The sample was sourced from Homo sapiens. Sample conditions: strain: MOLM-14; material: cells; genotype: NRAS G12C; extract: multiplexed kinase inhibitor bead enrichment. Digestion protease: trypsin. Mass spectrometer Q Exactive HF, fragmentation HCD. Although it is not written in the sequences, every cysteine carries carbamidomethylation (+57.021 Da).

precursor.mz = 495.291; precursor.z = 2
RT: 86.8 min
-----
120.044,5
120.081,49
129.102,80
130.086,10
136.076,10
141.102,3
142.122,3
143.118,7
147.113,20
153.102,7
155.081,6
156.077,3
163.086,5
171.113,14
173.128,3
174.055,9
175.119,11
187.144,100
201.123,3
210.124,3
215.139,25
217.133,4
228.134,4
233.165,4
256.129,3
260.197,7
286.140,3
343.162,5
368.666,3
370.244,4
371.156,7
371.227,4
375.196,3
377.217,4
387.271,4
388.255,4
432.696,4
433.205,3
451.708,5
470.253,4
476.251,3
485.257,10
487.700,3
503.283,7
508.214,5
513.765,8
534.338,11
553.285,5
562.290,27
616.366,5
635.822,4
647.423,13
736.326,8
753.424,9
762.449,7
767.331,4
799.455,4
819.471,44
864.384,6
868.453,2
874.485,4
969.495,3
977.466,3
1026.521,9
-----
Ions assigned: 120.08 -> imm. F, 819.47 -> y7, 171.11 -> b1, 647.42 -> y5, 534.34 -> y4, 175.12 -> y1, 143.12 -> a1, 762.45 -> y6, 343.16 -> b3, 228.13 -> b2, 387.27 -> y3, 370.24 -> y3-NH3, 210.12 -> b2-H2O, 286.14 -> GDI internal, 433.21 -> GDIF internal
Leading candidate: (ac)-KGDIFLVR (confidence 90%)
Mods: acetylation on the N-terminus
Molecular formula: C46H76N12O12
Theoretical neutral mass: 988.5706 Da
Bonds covered: 6 of 7
Taxon: Homo sapiens
Neutral mass: 988.567 Da
Stretches of unproven order: L6-V7